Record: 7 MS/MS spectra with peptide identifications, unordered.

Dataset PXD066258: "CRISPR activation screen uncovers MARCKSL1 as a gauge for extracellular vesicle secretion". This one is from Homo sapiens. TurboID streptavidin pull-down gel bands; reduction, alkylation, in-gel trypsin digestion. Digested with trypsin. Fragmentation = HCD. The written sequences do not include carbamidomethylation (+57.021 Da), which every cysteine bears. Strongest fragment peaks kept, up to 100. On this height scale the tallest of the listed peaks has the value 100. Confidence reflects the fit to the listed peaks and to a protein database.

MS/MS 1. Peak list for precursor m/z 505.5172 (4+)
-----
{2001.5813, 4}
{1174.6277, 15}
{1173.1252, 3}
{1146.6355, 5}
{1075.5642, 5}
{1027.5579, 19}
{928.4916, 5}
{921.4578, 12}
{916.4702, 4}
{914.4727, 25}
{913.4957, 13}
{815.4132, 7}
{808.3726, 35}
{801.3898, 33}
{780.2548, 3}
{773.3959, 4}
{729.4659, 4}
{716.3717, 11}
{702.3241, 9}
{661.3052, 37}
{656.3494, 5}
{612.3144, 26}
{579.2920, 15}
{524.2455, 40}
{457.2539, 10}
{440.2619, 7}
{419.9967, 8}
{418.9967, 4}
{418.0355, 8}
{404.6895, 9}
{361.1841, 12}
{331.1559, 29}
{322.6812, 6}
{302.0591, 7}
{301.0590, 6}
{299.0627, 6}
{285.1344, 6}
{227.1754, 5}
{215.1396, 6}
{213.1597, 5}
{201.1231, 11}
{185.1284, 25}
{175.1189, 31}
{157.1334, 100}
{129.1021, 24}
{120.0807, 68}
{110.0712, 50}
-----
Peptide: AIVADRMVEILFHYADR
Est. probability: 99%
What each peak is:
- 110.07: Imm-H
- 120.08: Imm-F
- 157.13: a2
- 175.12: y1
- 185.13: b2
- 213.16: int. IV
- 227.18: int. IL
- 285.13: int. FH
- 331.16: y5^2
- 361.18: y3
- 404.69: y6^2
- 524.25: y4
- 579.29: y14^3
- 612.31: y15^3
- 661.31: y5
- 808.37: y6
- 921.46: y7

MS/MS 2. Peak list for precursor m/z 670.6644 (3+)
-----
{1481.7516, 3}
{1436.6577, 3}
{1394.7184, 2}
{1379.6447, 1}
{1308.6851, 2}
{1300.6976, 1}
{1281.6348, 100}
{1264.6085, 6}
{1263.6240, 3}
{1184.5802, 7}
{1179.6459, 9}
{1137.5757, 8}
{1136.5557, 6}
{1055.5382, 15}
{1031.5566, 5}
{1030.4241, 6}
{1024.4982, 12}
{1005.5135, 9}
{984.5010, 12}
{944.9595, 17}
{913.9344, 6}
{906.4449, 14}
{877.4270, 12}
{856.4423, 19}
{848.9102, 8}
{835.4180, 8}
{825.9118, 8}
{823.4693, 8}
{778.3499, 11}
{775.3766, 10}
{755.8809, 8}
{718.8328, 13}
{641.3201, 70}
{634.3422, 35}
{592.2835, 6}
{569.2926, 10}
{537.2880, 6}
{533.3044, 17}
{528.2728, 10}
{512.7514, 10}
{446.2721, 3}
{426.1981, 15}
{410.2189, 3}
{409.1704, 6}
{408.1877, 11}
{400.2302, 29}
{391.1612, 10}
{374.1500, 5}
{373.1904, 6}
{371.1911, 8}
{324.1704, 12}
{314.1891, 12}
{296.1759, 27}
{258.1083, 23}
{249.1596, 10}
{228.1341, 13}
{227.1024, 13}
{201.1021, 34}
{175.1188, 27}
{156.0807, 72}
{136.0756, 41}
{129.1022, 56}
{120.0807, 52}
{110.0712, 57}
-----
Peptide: LAEFLGDQMVKDAGLSCR
Est. probability: 99%
What each peak is:
- 120.08: Imm-F
- 175.12: y1
- 592.28: y5
- 718.83: y13^2
- 775.38: y14^2
- 778.35: y7
- 848.91: y15^2
- 906.44: y8
- 1005.51: y9
- 1136.56: y10
- 1264.61: y11
- 1379.64: y12
- 1436.66: y13

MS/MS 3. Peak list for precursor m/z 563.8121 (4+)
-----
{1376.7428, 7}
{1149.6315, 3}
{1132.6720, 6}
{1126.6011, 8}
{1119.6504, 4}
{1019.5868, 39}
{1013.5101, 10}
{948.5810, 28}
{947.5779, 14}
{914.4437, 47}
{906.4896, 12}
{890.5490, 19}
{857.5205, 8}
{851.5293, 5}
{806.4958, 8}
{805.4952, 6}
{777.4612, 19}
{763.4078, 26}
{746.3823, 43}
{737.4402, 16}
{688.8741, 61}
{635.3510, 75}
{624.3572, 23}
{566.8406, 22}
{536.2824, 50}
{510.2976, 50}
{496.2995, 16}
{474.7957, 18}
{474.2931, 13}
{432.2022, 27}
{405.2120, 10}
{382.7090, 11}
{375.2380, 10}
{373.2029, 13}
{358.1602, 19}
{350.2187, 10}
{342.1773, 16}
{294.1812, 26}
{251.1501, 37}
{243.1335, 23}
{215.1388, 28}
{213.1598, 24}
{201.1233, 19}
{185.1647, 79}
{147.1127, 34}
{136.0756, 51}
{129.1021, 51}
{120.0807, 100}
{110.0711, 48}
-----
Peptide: LHEKGVLLEIEDLQVNQFK
Est. probability: 99%
What each peak is:
- 110.07: Imm-H
- 120.08: Imm-F
- 129.10: y1-H2O
- 147.11: y1
- 185.16: int. VL-CO
- 213.16: int. VL
- 215.14: int. LE-CO
- 243.13: int. LE
- 251.15: b2
- 294.18: y2
- 342.18: int. QVN
- 358.16: int. IED
- 405.21: y3-NH3
- 510.30: b9^2
- 536.28: y4
- 566.84: b10^2
- 635.35: y5
- 688.87: b12^2
- 746.38: y6-NH3
- 763.41: y6
- 777.46: b7
- 890.55: b8
- 1019.59: b9
- 1132.67: b10
- 1376.74: b12

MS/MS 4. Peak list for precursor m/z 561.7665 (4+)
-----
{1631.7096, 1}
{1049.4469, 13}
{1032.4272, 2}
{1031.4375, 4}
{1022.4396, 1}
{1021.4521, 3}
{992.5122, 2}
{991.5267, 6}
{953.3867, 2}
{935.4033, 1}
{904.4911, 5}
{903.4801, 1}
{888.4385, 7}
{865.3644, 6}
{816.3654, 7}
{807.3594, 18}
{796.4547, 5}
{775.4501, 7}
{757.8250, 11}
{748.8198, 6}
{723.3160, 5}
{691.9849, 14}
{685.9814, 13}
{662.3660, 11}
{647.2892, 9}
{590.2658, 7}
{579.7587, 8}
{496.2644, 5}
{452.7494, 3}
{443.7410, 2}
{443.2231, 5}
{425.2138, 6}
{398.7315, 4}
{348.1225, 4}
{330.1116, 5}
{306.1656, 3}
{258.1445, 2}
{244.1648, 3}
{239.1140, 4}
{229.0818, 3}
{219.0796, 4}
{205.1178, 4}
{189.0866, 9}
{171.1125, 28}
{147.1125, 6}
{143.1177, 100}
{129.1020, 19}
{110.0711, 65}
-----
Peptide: AVSSSSERGSSPSHSATSVHTSV
Est. probability: 90%
What each peak is:
- 110.07: Imm-H
- 143.12: a2
- 171.11: b2
- 189.09: int. TS
- 205.12: y2
- 239.11: int. HT
- 258.14: b3
- 306.17: y3
- 425.21: y4-H2O
- 443.22: y4
- 691.98: y21^3
- 888.44: y9

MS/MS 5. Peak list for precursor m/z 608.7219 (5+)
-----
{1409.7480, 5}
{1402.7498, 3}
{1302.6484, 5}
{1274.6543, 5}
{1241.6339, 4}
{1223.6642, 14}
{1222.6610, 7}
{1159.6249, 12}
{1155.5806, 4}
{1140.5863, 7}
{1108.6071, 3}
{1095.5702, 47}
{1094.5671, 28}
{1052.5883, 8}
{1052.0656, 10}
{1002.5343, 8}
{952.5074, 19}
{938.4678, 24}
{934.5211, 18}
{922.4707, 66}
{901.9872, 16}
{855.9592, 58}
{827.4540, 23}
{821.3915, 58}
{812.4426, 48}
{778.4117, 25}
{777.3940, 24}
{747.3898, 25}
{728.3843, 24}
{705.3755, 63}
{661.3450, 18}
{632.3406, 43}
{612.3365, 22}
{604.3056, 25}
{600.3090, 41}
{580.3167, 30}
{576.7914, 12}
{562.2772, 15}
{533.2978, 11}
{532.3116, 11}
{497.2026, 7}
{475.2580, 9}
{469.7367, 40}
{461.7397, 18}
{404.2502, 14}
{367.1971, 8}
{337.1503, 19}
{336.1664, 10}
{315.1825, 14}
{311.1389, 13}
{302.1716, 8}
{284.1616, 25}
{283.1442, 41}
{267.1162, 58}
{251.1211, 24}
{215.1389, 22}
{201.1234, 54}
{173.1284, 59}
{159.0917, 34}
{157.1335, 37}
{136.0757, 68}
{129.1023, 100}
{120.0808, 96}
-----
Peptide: FYEGVVELSLTAAEKKDPQGLGLHFYK
Est. probability: 90%
What each peak is:
- 120.08: Imm-F
- 129.10: y1-H2O
- 136.08: Imm-Y
- 283.14: a2
- 284.16: int. SLT-H2O
- 302.17: int. SLT
- 311.14: b2
- 497.20: b4
- 580.32: y10^2
- 747.39: y6-NH3
- 778.41: b22^3
- 934.52: y8
- 1052.07: y19^2
- 1108.61: y20^2
- 1159.62: y10
- 1222.66: y22^2
- 1274.65: y11
- 1402.75: y12

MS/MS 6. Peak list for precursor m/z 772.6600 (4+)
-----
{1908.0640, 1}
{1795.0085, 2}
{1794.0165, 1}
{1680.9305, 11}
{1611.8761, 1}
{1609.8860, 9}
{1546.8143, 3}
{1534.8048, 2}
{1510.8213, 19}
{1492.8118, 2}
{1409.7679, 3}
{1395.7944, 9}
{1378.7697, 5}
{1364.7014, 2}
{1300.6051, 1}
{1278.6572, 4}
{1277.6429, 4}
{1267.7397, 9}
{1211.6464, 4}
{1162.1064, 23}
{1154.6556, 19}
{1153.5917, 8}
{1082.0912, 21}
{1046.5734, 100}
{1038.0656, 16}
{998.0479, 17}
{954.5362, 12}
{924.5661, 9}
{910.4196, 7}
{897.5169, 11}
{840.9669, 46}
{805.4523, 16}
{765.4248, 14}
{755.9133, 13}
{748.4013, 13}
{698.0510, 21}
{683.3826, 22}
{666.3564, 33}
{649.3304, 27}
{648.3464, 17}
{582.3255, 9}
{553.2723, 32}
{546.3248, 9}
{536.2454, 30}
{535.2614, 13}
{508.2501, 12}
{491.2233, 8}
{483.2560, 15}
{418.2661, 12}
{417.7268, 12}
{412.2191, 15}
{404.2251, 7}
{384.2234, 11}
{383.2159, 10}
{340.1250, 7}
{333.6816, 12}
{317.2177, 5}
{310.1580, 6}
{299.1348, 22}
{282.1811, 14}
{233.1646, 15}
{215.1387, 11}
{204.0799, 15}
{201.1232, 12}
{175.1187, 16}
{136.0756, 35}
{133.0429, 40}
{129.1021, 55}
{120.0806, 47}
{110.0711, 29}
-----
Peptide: QGNGPVLVCAPSNIAVDQLTEKIHQTGLK
Est. probability: 99%
What each peak is:
- 110.07: Imm-H
- 129.10: y1-H2O
- 133.04: Imm-C(cam)
- 201.12: y4-NH3^2
- 215.14: int. LT
- 299.13: int. PSN
- 317.22: y3
- 333.68: y6-NH3^2
- 340.13: b4-NH3
- 412.22: int. PSNI
- 418.27: y4
- 483.26: int. PSNIA
- 535.26: b6-H2O
- 536.25: b6-NH3
- 546.32: y5
- 553.27: b6
- 582.33: int. PSNIAV
- 648.35: b7-H2O
- 649.33: b7-NH3
- 666.36: b7
- 683.38: y6
- 698.05: y19^3
- 748.40: b8-NH3
- 755.91: y13^2
- 765.42: b8
- 805.45: y14^2
- 840.97: y15^2
- 897.52: y16^2
- 924.57: y8
- 954.54: y17^2
- 998.05: y18^2
- 1038.07: y19-NH3^2
- 1046.57: y19^2
- 1082.09: y20^2
- 1153.59: y21-NH3^2
- 1154.66: y10
- 1162.11: y21^2
- 1211.65: y22^2
- 1267.74: y11
- 1378.77: y12-NH3
- 1395.79: y12
- 1492.81: y13-H2O
- 1510.82: y13
- 1609.89: y14
- 1680.93: y15
- 1794.02: y16
- 1795.01: y16 M+1
- 1908.06: y17

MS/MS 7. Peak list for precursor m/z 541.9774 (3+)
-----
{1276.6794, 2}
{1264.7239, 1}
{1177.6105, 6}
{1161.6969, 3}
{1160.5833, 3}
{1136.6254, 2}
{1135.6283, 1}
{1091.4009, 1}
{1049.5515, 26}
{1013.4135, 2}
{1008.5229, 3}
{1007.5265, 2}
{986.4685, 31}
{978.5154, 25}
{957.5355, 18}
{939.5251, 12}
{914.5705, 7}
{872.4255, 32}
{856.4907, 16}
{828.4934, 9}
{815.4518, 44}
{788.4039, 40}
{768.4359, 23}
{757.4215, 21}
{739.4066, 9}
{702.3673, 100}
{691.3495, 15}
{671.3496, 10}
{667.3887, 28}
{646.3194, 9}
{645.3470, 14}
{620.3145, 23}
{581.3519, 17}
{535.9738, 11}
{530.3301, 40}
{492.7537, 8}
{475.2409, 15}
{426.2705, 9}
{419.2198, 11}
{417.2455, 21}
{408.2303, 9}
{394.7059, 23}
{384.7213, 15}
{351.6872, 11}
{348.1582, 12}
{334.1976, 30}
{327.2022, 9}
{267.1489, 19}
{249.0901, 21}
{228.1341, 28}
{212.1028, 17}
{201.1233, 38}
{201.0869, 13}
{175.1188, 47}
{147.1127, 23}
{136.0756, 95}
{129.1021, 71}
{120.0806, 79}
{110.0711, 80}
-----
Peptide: TLRIDGTVTHLLER
Est. probability: 90%
What each peak is:
- 110.07: Imm-H
- 175.12: y1
- 334.20: y5^2
- 384.72: y6^2
- 417.25: y3
- 530.33: y4
- 535.97: p-H2O^3
- 667.39: y5
- 739.41: b7-H2O
- 757.42: b7
- 768.44: y6
- 828.49: a8
- 856.49: b8
- 939.53: b9-H2O
- 957.54: b9